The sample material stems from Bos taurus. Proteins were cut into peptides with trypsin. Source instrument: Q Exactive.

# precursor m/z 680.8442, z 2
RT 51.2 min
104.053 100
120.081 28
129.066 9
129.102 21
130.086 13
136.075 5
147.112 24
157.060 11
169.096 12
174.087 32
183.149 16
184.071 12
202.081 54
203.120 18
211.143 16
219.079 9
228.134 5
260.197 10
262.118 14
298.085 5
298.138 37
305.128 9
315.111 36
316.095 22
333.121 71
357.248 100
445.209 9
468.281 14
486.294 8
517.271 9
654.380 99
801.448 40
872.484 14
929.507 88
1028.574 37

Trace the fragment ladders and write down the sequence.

Precursor (2+) at m/z 680.8442: neutral mass 1359.674 Da.

Series: y; read from: C-terminus; start: water plus a proton (19.018):
y1 147.112: +128.094 = K
y2 260.197: +113.085 = L/I
y3 357.248: +97.051 = P
y4 486.294: +129.046 = E
y6 654.380: +168.086 = a gap that may be A + P (this step gives no order)
y7 801.448: +147.068 = F
y8 872.484: +71.036 = A
y9 929.507: +57.023 = G
y10 1028.574: +99.067 = V
Mass difference, last y ion to MH+: 332.11 = a stretch that the mass alone does not identify

From the N-terminus, the b series, with one proton (1.007) as its origin:
b2 202.081: +201.074 = a gap that may be N + S (this step gives no order)
b3 333.121: +131.040 = M

These singly charged ions give only part of the sequence: [201.074 Da]MVGAF[168.086 Da]EPLK. Leu and Ile weigh the same, so both are written L.

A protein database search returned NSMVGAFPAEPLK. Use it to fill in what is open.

Gap 201.074 -> NS (201.075)
Gap 168.086 -> PA (168.090)
Calculated mass 1359.686 Da; observed 1359.674 Da.

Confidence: good, 90%
Peaks accounted for: 147.112 y1; 260.197 y2; 357.248 y3; 486.294 y4; 654.380 y6; 801.448 y7; 872.484 y8; 929.507 y9; 1028.574 y10; 202.081 b2; 333.121 b3; 129.102 y1-H2O; 130.086 y1-NH3; 468.281 y4-H2O; 184.071 b2-H2O; 315.111 b3-H2O; 316.095 b3-NH3; 174.087 a2; 305.128 a3; 129.066 internal GA; 169.096 internal PA; 183.149 internal PL-CO; 211.143 internal PL; 219.079 internal SM; 228.134 internal VGA; 298.138 internal PAE; 445.209 internal FPAE; 104.053 immonium M; 120.081 immonium F